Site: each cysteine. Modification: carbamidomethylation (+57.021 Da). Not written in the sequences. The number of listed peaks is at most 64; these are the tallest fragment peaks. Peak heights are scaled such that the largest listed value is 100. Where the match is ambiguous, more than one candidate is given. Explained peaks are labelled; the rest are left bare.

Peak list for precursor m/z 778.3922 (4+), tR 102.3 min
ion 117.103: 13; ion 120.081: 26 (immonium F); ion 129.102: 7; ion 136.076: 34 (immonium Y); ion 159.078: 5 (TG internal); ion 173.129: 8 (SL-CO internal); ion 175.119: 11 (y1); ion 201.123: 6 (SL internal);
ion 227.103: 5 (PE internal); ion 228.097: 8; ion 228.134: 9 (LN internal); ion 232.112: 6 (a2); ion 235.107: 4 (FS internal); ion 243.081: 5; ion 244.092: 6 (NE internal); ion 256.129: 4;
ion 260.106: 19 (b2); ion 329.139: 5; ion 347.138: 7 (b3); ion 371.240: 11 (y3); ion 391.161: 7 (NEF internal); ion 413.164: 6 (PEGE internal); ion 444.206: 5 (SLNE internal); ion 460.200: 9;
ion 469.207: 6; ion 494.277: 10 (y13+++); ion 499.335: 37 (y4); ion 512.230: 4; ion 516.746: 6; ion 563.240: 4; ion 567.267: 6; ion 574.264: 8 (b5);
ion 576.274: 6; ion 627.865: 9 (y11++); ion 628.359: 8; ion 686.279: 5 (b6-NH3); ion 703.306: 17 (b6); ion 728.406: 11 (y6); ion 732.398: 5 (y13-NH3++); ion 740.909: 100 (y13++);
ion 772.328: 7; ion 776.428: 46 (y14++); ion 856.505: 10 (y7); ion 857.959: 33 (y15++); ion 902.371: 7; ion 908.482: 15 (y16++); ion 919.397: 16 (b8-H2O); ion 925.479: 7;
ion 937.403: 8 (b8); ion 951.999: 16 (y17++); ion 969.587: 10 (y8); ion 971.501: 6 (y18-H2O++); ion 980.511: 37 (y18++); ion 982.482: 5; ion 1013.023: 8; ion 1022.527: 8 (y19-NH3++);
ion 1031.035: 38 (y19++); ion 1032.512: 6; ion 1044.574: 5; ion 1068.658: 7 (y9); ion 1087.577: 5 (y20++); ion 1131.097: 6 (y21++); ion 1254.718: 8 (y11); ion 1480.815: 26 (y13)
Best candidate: VCSLNEFSITGSTYAPEGEVLKNDKPVR
Confidence: 0.99
Modified residues: only the fixed ones | Theoretical neutral mass: 3109.5390 Da | Precursor error: +0.2 ppm | Matched intensity: 83% | Bonds covered: 21 of 27 | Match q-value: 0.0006 | Protein match: Sarcoplasmic/endoplasmic reticulum calcium ATPase 1 (Atp2a1, Q8R429) | Species: Mus musculus | Cleavage: one end was not made by the enzyme

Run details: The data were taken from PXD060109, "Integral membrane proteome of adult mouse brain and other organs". This one is from Mus musculus. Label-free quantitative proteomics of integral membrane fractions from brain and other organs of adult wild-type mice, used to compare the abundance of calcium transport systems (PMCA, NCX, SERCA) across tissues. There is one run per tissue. Recorded for this sample: genotype: wild type; material: skeletal muscle; extract: integral membrane fraction (carbonate-extracted); time: adult. Proteins were digested with trypsin.